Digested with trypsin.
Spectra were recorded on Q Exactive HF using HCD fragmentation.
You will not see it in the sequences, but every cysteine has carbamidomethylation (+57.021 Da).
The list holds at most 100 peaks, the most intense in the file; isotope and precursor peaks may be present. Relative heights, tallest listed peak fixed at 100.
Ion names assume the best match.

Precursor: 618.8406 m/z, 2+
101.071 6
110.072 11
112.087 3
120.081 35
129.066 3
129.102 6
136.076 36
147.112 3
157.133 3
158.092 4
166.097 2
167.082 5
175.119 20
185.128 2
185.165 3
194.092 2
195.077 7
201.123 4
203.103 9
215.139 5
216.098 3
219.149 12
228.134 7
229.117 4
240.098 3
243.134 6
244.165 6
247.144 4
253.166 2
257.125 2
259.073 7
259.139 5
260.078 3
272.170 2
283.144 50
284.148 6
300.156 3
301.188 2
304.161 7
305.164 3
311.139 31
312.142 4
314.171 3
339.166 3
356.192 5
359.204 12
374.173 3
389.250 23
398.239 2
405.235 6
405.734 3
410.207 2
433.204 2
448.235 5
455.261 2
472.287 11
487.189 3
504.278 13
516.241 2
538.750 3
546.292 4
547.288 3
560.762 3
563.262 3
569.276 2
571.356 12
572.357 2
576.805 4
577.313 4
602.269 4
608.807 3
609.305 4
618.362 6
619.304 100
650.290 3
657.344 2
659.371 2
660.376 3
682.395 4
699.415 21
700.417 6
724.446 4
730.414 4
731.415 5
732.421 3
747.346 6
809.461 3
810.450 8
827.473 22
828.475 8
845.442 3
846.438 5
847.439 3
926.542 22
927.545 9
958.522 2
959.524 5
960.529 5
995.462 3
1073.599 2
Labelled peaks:
y(2): 203.103
y(3): 359.204
y(4): 472.287
y(5): 571.356
y(6): 699.415
y(7): 827.473
y(8): 926.542
y(9): 1073.599
b(2): 311.139
b(3): 410.207
y(4)-NH3: 455.261
y(7)-H2O: 809.461
y(7)-NH3: 810.450
y(7)-H2O++: 405.235
a(2): 283.144
internal FV-CO: 219.149
internal VQ: 228.134
internal FV: 247.144
internal QQ: 257.125
internal VQQ: 356.192
Q immonium: 101.071
R-NH3 immonium: 112.087
F immonium: 120.081
Y immonium: 136.076
a(2) 13C: 284.148
b(2) 13C: 312.142
y(7)-H2O++ 13C: 405.734
y(5) 13C: 572.357
y(6) 13C: 700.417
y(7) 13C: 828.475
y(8) 13C: 927.545
Rank 1: YFVQQVIRPS [confident]
Modifications: none | Molecular formula: C58H89N15O15 | Theoretical neutral mass: 1235.6663 Da | Cleavages seen: 8 of 9 | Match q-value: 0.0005 | Neutral mass: 1235.667 Da